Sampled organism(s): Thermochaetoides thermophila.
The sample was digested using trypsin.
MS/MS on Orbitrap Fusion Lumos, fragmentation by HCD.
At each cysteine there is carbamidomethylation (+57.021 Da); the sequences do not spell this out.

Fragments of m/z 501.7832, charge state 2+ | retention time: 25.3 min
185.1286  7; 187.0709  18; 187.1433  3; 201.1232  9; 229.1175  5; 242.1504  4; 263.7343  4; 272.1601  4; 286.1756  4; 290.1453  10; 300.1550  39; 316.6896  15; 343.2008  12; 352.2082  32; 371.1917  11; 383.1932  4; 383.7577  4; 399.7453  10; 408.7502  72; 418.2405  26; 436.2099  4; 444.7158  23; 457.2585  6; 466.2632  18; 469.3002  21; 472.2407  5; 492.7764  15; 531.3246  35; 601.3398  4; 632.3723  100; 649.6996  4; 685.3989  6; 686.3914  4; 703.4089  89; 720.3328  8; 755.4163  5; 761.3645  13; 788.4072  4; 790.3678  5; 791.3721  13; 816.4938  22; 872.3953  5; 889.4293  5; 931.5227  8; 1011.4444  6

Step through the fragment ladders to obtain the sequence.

Converting the precursor at m/z 501.7832 (2+) to neutral mass gives 1001.552 Da.

y fragments, read from the C-terminus, starting with one water and one proton (19.018):
y2 290.1453: +271.1275 = tentatively D + R, order unknown
y3 418.2405: +128.0952 = K
y4 531.3246: +113.0841 = L/I
y5 632.3723: +101.0477 = T
y6 703.4089: +71.0366 = A
y7 816.4938: +113.0849 = L/I
y8 931.5227: +115.0289 = D
From the last y ion to the intact peptide (MH+): 71.04 = A

b ladder from the N-terminus, baseline proton = 1.007:
b 187.0709: +186.0636 = tentatively W, or A + D, or E + G, order unknown
b 300.1550: +113.0841 = L/I
b 371.1917: +71.0367 = A
b 472.2407: +101.0490 = T

Combined: ADLATLK[271.1275]. These steps give only the mass of each gap. Leu and Ile weigh the same, so both are written L.

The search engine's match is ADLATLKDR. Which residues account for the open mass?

271.1275 = DR (calculated 271.128)
Its calculated mass is 1001.551 Da, and the precursor gives 1001.552.

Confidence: secure
Explained peaks:
185.1286  internal LA
187.0709  b2
201.1232  internal DL-CO
229.1175  internal DL
272.1601  a3
286.1756  internal LAT
290.1453  y2
300.1550  b3
316.6896  y5^2
343.2008  y6-H2O^2
352.2082  y6^2
371.1917  b4
399.7453  y7-H2O^2
408.7502  y7^2
418.2405  y3
457.2585  y8-H2O^2
466.2632  y8^2
472.2407  b5
492.7764  parent-H2O^2
531.3246  y4
632.3723  y5
685.3989  y6-H2O
703.4089  y6
816.4938  y7
931.5227  y8